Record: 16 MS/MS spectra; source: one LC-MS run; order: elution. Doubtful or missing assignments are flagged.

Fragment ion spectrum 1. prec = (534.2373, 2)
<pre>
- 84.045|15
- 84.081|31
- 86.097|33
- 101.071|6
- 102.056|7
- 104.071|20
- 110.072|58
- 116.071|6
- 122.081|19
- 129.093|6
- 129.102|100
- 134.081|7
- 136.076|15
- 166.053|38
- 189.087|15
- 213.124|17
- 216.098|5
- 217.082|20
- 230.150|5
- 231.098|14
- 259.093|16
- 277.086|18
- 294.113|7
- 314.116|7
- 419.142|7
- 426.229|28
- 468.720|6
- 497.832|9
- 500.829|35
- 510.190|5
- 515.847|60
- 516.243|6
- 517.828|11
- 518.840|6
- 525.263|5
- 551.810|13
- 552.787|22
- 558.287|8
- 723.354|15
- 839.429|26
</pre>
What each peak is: y1 166.053, K-17 immonium 84.081, b2 217.082, y2-17 277.086, a2 189.087, E-18 immonium 84.045, b5 558.287, E immonium 102.056, y2 294.113, Q immonium 101.071, y4 510.190
Interpretation: SEKNVSEQM[Oxidation]
Estimated probability: 0.90
Modifications: oxidation on M9; Formula: C41H70N12O19S; Calculated mass: 1066.4601 Da; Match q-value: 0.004; Precursor neutral mass: 1066.460 Da

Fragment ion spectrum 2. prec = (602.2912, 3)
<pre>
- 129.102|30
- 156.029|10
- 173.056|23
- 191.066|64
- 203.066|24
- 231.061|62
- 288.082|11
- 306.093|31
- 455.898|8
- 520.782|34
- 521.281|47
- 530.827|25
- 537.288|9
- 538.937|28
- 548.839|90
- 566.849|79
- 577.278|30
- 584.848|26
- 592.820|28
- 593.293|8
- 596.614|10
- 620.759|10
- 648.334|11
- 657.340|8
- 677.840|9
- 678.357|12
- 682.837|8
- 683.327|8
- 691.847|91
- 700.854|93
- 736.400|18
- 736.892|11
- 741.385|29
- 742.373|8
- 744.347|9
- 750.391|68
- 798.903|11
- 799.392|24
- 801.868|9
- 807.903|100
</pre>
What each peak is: b15(2+) 807.903, b13(2+) 700.854, b13-18(2+) 691.847, b14(2+) 750.391, y2 191.066, int(DD) 231.061, y3 306.093, b14-18(2+) 741.385, int(DD-28) 203.066, b15-17(2+) 799.392, y2-18 173.056, b12-18(2+) 648.334, y3-18 288.082, b15-18(2+) 798.903, prec-17(3+) 596.614, b12(2+) 657.340
Interpretation: KPSKFRHNSGSSSVDDG
Estimated probability: 0.90
Modifications: none; Formula: C74H117N25O28; Calculated mass: 1803.8500 Da; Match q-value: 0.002; Precursor neutral mass: 1803.852 Da

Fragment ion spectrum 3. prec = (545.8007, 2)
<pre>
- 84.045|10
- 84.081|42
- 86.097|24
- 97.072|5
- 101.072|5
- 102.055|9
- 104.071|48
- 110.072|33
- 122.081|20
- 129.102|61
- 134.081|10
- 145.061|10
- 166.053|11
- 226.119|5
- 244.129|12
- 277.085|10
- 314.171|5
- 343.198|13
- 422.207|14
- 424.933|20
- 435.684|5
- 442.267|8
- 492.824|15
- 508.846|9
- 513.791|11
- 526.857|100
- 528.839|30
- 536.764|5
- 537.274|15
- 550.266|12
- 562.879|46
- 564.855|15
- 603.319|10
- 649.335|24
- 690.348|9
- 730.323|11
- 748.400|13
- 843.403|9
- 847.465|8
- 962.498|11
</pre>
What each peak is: K-17 immonium 84.081, y5 649.335, y3 422.207, b3 343.198, y6 748.400, y4 550.266, b2 244.129, y8 962.498, y1 166.053, y2-17 277.085, Q-17 immonium 84.045, y1-64 102.055, y7 847.465, b4 442.267, b2-18 226.119, Q immonium 101.072
Interpretation: KDVVVQKQM[Oxidation]
Estimated probability: 0.99
Modifications: oxidation on M9; Formula: C46H83N13O15S; Calculated mass: 1089.5852 Da; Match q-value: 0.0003; Precursor neutral mass: 1089.587 Da

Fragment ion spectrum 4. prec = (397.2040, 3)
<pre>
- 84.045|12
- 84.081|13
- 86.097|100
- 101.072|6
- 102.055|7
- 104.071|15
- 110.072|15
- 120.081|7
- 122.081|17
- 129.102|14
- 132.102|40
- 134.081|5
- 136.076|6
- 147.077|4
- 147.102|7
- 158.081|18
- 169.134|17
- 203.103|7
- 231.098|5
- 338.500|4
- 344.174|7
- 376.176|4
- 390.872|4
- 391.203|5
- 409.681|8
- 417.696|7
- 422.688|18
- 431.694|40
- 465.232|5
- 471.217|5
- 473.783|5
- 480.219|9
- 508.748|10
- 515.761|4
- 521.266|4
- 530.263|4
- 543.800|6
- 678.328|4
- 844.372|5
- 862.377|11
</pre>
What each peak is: L/I immonium 86.097, y1 132.102, b7(2+) 431.694, b7-18(2+) 422.688, H immonium 110.072, E-18 immonium 84.045, b7 862.377, b8(2+) 480.219, a2 203.103, E immonium 102.055, Q immonium 101.072, prec-18(3+) 391.203, b2 231.098, b7-18 844.372, b8-18(2+) 471.217, int(HHT) 376.176
Interpretation: TEQHHTQPVL
Estimated probability: 0.90
Modifications: none; Formula: C51H80N16O17; Calculated mass: 1188.5887 Da; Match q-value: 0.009; Precursor neutral mass: 1188.590 Da

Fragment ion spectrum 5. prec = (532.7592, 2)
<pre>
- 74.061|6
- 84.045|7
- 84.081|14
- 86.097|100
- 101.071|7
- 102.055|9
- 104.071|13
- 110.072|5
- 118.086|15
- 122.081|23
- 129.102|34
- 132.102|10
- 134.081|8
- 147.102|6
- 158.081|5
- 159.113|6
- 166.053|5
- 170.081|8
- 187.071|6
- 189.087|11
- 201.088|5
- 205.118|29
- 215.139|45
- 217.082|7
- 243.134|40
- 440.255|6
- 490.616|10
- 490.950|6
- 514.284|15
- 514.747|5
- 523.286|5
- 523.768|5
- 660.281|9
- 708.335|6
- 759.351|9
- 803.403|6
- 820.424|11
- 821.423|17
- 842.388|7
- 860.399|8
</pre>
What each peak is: y2 205.118, y1 118.086, K-17 immonium 84.081, E immonium 102.055, b7 759.351, b6 660.281, b8 860.399, E-18 immonium 84.045, b8-18 842.388, T immonium 74.061
Interpretation: KETEGDVTSV
Estimated probability: 0.90
Modifications: none; Formula: C43H73N11O20; Calculated mass: 1063.5033 Da; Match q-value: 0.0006; Precursor neutral mass: 1063.504 Da

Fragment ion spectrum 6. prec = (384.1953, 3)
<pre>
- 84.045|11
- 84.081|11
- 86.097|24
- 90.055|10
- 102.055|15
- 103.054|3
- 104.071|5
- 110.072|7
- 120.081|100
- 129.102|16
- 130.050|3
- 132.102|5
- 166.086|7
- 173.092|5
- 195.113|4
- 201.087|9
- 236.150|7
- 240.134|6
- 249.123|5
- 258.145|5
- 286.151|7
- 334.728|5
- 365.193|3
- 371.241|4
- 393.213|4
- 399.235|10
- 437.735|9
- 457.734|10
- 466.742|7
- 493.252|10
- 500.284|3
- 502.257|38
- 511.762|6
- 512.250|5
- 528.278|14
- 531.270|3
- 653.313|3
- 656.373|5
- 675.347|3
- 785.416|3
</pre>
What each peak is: F immonium 120.081, y8(2+) 502.257, L/I immonium 86.097, E immonium 102.055, int(ERLE) 528.278, E-18 immonium 84.045, K-17 immonium 84.081, y8-18(2+) 493.252, y1 90.055, int(ERL) 399.235, b7-18(2+) 457.734, y7(2+) 437.735, y2-18 201.087, int(ER) 286.151, b7(2+) 466.742, int(EK-18) 240.134, int(EK) 258.145, a2 249.123, b6-18(2+) 393.213, b5 675.347, b8(2+) 531.270
Interpretation: FERLEKEEA
Estimated probability: 0.99
Modifications: none; Formula: C50H79N13O18; Calculated mass: 1149.5666 Da; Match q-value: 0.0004; Precursor neutral mass: 1149.564 Da

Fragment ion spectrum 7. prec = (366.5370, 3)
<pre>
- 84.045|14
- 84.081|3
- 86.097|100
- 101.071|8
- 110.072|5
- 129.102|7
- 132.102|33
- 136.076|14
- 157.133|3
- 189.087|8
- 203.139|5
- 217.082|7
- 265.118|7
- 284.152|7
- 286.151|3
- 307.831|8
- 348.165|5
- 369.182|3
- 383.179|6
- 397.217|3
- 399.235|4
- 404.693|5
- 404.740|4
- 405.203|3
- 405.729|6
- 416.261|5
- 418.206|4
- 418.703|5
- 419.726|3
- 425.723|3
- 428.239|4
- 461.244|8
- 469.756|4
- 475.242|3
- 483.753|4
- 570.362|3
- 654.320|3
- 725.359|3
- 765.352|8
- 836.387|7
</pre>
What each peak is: L/I immonium 86.097, y1 132.102, E-18 immonium 84.045, Q immonium 101.071, a2 189.087, b2 217.082, y2 203.139, H immonium 110.072, b9(2+) 483.753, K-17 immonium 84.081, b9-17(2+) 475.242, b6 654.320
Interpretation: SETHKAIQAL
Estimated probability: 0.90
Modifications: none; Formula: C47H80N14O16; Calculated mass: 1096.5877 Da; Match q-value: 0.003; Precursor neutral mass: 1096.589 Da

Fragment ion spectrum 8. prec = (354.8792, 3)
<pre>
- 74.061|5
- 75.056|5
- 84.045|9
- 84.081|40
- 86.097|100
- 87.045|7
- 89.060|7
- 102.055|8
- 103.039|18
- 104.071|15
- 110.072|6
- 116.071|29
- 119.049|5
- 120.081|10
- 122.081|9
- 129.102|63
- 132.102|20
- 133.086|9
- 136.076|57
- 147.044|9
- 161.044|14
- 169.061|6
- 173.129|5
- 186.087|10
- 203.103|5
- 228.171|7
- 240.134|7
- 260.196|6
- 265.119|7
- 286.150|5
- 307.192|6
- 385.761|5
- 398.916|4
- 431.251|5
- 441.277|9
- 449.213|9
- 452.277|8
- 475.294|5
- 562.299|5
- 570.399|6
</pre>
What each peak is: Y immonium 136.076, K-17 immonium 84.081, y1 116.071, y8-18(2+) 441.277, E-18 immonium 84.045, E immonium 102.055, a2 265.119, y5 570.399, T immonium 74.061, y7(2+) 385.761
Interpretation: YETVVKVKP
Estimated probability: 0.90
Modifications: none; Formula: C50H83N11O14; Calculated mass: 1061.6121 Da; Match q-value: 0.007; Precursor neutral mass: 1061.616 Da

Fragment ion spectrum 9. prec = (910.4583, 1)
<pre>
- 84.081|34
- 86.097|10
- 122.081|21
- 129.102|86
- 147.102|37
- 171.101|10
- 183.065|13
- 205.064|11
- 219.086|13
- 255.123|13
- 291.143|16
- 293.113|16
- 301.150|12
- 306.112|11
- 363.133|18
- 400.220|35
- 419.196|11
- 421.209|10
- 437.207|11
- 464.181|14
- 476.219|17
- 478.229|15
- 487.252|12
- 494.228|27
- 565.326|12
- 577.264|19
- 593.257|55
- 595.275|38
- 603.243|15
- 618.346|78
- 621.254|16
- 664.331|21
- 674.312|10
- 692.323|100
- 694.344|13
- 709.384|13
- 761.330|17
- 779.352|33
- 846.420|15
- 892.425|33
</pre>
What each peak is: b6 692.323, y6 618.346, b5 593.257, int(KGDV) 400.220, K-17 immonium 84.081, b7 779.352, a6 664.331, b2 293.113, b4 478.229, int(KGD) 301.150, L/I immonium 86.097, b6-18 674.312, b3 421.209
Interpretation: YEKGDVSL
Estimated probability: 0.90
Modifications: none; Formula: C40H63N9O15; Calculated mass: 909.4444 Da; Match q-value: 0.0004; Precursor neutral mass: 909.451 Da
Likely interfering peptide: SEVTGM[Oxidation]GTL, charge 1, m/z 910.42; its peaks: y4 437.207, y5 494.228, y6 595.275, b6 621.254, y7 694.344

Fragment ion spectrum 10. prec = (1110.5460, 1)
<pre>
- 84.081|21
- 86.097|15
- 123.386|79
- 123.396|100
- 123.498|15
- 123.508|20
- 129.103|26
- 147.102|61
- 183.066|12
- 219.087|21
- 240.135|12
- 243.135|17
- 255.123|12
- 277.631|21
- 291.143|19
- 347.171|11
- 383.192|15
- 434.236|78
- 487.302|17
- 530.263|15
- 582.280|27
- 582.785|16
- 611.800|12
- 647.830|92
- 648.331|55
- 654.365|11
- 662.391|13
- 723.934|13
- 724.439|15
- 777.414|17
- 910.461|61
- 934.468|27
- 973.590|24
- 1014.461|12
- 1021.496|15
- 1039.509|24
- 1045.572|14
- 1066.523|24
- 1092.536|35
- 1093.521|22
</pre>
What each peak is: y4 434.236, y8 910.461, prec-18 1092.536, b8 934.468, y9 1039.509, prec-17 1093.521, b5-18 530.263, b9 1021.496
Interpretation: AEFTVETRSA
Estimated probability: 0.99
Modifications: none; Formula: C47H75N13O18; Calculated mass: 1109.5353 Da; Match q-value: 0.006; Precursor neutral mass: 1109.539 Da

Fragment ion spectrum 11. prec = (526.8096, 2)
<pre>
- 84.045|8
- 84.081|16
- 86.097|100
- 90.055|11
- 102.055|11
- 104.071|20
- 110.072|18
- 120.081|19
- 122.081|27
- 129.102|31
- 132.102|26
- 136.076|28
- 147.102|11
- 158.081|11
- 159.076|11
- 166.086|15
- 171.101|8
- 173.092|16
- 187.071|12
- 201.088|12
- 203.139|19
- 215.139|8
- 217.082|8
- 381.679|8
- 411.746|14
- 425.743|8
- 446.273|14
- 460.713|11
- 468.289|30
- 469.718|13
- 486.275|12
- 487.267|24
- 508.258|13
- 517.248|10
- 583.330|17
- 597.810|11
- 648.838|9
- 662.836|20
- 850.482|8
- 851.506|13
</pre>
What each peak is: L/I immonium 86.097, y2 203.139, H immonium 110.072, K-17 immonium 84.081, b5 508.258, b2 187.071, E immonium 102.055, a2 159.076, y1 90.055, b8 850.482, E-18 immonium 84.045, b8(2+) 425.743
Interpretation: GEAHLKTILA
Estimated probability: 0.90
Modifications: none; Formula: C47H81N13O14; Calculated mass: 1051.6026 Da; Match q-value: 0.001; Precursor neutral mass: 1051.605 Da

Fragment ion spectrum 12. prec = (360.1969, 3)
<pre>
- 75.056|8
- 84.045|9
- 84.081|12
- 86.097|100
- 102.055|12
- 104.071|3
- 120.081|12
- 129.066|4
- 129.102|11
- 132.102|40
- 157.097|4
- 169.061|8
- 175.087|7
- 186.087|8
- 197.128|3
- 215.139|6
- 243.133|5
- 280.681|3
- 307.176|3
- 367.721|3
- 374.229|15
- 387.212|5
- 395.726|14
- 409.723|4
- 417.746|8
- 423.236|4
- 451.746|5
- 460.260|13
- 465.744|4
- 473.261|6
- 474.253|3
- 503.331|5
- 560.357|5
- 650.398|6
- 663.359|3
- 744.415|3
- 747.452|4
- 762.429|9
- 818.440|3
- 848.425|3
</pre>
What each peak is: L/I immonium 86.097, y1 132.102, E immonium 102.055, F immonium 120.081, K-17 immonium 84.081, int(GV-28) 129.102, E-18 immonium 84.045, y2-18 243.133, int(GV) 157.097, b7(2+) 409.723, b7 818.440, b8(2+) 474.253
Interpretation: KEKFEGVEL
Estimated probability: 0.90
Modifications: none; Formula: C49H79N11O16; Calculated mass: 1077.5706 Da; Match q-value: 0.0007; Precursor neutral mass: 1077.569 Da

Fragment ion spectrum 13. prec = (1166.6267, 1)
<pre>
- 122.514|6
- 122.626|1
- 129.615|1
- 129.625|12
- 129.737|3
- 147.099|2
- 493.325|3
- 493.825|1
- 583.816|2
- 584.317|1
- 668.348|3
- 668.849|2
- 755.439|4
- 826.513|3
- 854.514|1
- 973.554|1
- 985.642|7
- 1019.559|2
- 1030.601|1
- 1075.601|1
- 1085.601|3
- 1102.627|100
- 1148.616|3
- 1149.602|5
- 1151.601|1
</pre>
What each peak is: prec-64 1102.627, prec-17 1149.602, b6 755.439, a7 826.513, prec-18 1148.616, b7 854.514
Interpretation: REKIVEVM[Oxidation]F
Estimated probability: 0.90
Modifications: oxidation on M8; Formula: C52H87N13O15S; Calculated mass: 1165.6165 Da; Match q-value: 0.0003; Precursor neutral mass: 1165.619 Da

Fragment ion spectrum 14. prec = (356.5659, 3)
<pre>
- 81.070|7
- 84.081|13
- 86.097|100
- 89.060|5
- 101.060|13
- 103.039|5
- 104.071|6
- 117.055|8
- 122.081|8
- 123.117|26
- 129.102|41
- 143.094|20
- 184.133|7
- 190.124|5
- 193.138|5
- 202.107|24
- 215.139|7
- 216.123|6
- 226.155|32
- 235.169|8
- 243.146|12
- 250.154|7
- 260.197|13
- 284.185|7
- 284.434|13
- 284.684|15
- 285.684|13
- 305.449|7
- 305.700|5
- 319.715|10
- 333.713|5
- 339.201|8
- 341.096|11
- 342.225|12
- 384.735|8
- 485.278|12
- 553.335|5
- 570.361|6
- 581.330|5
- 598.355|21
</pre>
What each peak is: L/I immonium 86.097, b5 598.355, y2 260.197, K-17 immonium 84.081, b4 485.278, a2 215.139, a5 570.361, b5-17 581.330
Interpretation: LEKNLIPKL
Estimated probability: 0.90
Modifications: none; Formula: C50H90N12O13; Calculated mass: 1066.6750 Da; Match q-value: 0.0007; Precursor neutral mass: 1066.676 Da

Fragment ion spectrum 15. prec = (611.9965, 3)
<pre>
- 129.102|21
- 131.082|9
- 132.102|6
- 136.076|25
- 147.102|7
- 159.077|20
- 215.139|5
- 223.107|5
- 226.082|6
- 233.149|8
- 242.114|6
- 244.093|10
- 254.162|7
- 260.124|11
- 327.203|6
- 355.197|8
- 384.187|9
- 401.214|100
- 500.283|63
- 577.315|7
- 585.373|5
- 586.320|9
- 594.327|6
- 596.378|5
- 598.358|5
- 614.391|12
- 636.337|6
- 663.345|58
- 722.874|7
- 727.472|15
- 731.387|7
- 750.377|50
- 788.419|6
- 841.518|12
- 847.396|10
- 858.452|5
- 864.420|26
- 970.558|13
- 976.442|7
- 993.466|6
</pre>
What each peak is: y3 401.214, y4 500.283, y5 663.345, y6 750.377, y7 864.420, Y immonium 136.076, b2 159.077, b7 727.472, b9 970.558, b6 614.391, b8 841.518, b3 260.124, y7-17 847.396, int(NE) 244.093, a2 131.082, y3-17 384.187, b11(2+) 586.320, b4-18 355.197, y8-17 976.442, b11-18(2+) 577.315, y12(2+) 731.387, int(PR) 254.162, y12-17(2+) 722.874, b3-18 242.114, y8 993.466, int(NE-18) 226.082, b6-18 596.378, y15-17(2+) 858.452, int(TI) 215.139
Interpretation: TGTIKLLNENSYVPRE
Estimated probability: 0.99
Modifications: none; Formula: C80H132N22O27; Calculated mass: 1832.9632 Da; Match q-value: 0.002; Precursor neutral mass: 1832.968 Da

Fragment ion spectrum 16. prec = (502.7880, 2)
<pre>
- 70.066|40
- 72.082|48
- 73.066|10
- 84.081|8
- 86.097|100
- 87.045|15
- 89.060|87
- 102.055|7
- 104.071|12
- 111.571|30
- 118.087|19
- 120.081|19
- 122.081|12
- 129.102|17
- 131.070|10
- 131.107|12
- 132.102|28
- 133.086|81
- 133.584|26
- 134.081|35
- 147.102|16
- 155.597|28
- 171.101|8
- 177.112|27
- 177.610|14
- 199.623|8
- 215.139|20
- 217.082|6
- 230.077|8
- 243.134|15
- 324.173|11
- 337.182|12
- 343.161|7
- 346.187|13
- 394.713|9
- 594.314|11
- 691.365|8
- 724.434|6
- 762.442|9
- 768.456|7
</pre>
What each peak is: L/I immonium 86.097, y1 132.102, a2 215.139, b2 243.134, y6 762.442, K-17 immonium 84.081, E immonium 102.055
Interpretation: LEM[Oxidation]EIKLL
Estimated probability: 0.50
Other possibilities: ITVPDAYLI (0.10); something unlisted (0.40)
Another sequence also explains some of the peaks.
Precursor neutral mass: 1003.561 Da

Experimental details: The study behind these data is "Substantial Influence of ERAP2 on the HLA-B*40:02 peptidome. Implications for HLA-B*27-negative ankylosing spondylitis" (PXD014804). Sample source (organism): Homo sapiens. Experimental condition: strain: HMy2.C1R transfected with HLA-B*40:02; material: B lymphoblastoid cells; extract: HLA class I-bound peptides (W6/32 immunoaffinity, acid elution). The peptides were measured without protease digestion. The fragmentation method was HCD, and the measurements were made on Q Exactive.